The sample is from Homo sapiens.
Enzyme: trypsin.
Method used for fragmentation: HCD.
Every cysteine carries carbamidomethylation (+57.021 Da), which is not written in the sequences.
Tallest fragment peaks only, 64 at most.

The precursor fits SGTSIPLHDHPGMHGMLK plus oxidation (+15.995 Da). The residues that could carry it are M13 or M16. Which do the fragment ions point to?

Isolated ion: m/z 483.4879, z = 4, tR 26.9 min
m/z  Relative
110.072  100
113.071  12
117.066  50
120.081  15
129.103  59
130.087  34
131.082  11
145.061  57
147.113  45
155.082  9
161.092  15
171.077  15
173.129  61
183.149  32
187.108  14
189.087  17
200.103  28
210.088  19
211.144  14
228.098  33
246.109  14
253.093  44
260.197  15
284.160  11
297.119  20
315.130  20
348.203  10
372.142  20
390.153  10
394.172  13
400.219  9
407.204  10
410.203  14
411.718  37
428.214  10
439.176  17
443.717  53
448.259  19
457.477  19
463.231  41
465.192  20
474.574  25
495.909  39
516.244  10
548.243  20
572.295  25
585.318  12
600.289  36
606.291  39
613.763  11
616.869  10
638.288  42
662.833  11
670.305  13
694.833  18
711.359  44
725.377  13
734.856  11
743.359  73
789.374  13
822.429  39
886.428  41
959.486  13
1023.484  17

The observation of y4 at 448.259 and y5 at 585.318 is consistent with M13 and inconsistent with M16. The modified site is M13, giving SGTSIPLHDHPGM[+15.9949]HGMLK.

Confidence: 0.99
Peak identities: y1 = 147.11 | y2 = 260.20 | y4 = 448.26 | y5 = 585.32 | y7 = 789.37 | y8 = 886.43 | y8^2 = 443.72 | y9 = 1023.48 | y11^2 = 638.29 | y12^2 = 694.83 | y13^2 = 743.36 | y13^3 = 495.91 | b2 = 145.06 | b3 = 246.11 | b12^2 = 600.29 | y1-H2O = 129.10 | y1-NH3 = 130.09 | y7-CH4SO = 725.38 | y8-CH4SO = 822.43 | y8-CH4SO^2 = 411.72 | y9-CH4SO = 959.49 | y11-CH4SO^2 = 606.29 | y12-CH4SO^2 = 662.83 | y13-CH4SO^2 = 711.36 | b3-H2O = 228.10 | b4-H2O = 315.13 | b5-H2O = 428.21 | a2 = 117.07 | internal PG = 155.08 | internal TS-CO = 161.09 | internal TS-H2O = 171.08 | internal IP-CO = 183.15 | internal TS = 189.09 | internal IP = 211.14 | internal HD = 253.09 | internal PLH = 348.20 | internal HDH = 390.15 | internal HPGM[+15.9949] = 439.18 | internal PLHD = 463.23 | imm H = 110.07